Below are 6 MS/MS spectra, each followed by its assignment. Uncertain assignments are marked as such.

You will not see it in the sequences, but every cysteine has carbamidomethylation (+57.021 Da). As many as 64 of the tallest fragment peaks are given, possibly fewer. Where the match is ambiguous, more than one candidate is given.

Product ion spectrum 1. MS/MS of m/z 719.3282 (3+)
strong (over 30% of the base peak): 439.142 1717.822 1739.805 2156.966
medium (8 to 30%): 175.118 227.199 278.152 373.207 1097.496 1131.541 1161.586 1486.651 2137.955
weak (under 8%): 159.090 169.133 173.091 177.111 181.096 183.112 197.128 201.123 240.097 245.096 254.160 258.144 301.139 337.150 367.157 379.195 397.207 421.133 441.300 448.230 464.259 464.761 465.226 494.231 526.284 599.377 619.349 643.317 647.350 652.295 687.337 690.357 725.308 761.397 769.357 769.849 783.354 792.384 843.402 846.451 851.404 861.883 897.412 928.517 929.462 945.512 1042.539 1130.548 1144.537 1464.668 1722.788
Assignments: imm(W) (159.090), a2 (173.091), y1 (175.118), y3 (448.230), PRPYE internal (643.317), y5 (690.357), y6 (761.397), y9 (1097.496), y12 (1486.651), y14-NH3 (1722.788), y14 (1739.805)
Peptide call: EATDPRPYEAENAIESWR with a sodium ion in place of a proton (+21.982 Da) (unlocalised) (40%)

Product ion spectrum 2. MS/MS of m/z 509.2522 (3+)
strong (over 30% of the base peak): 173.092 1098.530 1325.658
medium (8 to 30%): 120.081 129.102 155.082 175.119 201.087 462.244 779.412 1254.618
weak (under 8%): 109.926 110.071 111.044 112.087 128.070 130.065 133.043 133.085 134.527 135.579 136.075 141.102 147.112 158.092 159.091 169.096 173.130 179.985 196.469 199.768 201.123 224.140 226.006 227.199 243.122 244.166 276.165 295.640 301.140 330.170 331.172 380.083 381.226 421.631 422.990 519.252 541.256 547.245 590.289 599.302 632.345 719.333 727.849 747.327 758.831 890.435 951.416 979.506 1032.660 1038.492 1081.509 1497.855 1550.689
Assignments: nothing assigned
Peptide call: no peptide assigned

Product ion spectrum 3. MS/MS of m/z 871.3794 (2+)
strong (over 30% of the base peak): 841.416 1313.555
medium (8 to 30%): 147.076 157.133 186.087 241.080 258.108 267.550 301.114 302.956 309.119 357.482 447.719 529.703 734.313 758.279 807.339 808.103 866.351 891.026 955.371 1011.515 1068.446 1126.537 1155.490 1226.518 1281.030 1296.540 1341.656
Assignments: y1 (147.076), b2 (186.087), y2-H2O (258.108), y8 (955.371), y9 (1068.446), y10 (1155.490), y11 (1226.518), y12-NH3 (1296.540), y12 (1313.555)
Peptide call: GQGSVSASITEGQQNEQ plus a sodium ion in place of a proton (+21.982 Da), site not determined (40%)

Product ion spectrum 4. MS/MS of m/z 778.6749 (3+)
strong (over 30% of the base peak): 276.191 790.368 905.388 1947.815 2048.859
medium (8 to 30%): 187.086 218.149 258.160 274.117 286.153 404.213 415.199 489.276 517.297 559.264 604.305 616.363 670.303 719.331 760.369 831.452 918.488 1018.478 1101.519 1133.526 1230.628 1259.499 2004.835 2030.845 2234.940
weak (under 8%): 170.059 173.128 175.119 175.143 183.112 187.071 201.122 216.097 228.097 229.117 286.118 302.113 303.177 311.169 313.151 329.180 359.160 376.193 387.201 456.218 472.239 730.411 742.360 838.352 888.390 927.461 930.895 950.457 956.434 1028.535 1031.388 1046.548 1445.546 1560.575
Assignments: y1 (175.119), DA internal (187.071), DL-CO internal (201.122), DL internal (229.117), a2 (258.160), b2 (286.153), y3 (376.193), b3 (387.201), b4-H2O (456.218), y4 (489.276), y5 (604.305), y6 (719.331), y7 (790.368), y14^2 (838.352), y8 (905.388), y16^2 (930.895), y9 (1018.478), y17 (1947.815), y18-H2O (2030.845), y18 (2048.859), y19 (2234.940)
Peptide call: VWTSGQVEEYDLDADDINSR with a sodium ion in place of a proton (+21.982 Da) (unlocalised) (90%)

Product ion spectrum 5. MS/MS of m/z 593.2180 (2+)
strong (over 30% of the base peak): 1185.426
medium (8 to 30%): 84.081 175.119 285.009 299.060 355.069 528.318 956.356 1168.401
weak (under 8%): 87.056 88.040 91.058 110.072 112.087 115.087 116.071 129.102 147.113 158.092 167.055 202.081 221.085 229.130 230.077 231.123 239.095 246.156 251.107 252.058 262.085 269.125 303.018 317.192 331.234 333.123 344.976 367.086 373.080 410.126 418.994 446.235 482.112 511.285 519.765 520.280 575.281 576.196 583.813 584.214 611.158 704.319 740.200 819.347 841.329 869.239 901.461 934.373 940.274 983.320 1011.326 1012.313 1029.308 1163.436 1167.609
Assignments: a1 (87.056), imm(D) (88.040), imm(R-NH3) (112.087), y1-NH3 (158.092), y1 (175.119), a2 (202.081), y2-NH3 (229.130), b2 (230.077), y2 (246.156), y3 (317.192), b3 (367.086), y4 (446.235), b4 (482.112), y5 (575.281), parent-H2O^2 (584.214), b5 (611.158), y6 (704.319), b6 (740.200), y7 (819.347), b7 (869.239), b8 (940.274), y8 (956.356), parent (1185.426)
Peptide call: NDDDEEEAAR + a sodium ion in place of a proton (+21.982 Da) (site open) (90%)

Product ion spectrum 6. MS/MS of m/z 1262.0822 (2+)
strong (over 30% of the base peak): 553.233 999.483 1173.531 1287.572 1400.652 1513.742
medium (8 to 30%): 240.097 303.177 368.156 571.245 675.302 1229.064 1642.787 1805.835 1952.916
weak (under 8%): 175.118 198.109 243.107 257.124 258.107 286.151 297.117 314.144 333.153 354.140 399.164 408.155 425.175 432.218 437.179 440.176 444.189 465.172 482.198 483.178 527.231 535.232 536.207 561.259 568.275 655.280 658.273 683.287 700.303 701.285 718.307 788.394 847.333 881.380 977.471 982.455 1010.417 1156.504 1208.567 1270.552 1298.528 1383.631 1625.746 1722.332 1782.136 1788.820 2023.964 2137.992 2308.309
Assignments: nothing assigned
Peptide call: no peptide assigned

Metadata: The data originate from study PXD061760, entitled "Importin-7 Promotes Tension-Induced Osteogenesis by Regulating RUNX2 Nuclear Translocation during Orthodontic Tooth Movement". The sample was taken from Rattus norvegicus. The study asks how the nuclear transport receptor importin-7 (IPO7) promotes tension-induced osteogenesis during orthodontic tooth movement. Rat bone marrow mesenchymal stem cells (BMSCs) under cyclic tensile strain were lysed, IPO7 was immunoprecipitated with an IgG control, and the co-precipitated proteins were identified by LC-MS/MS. Digested with trypsin. These spectra were measured on Q Exactive. Fragment peaks have been charge-reduced to 1+ wherever their charge could be determined.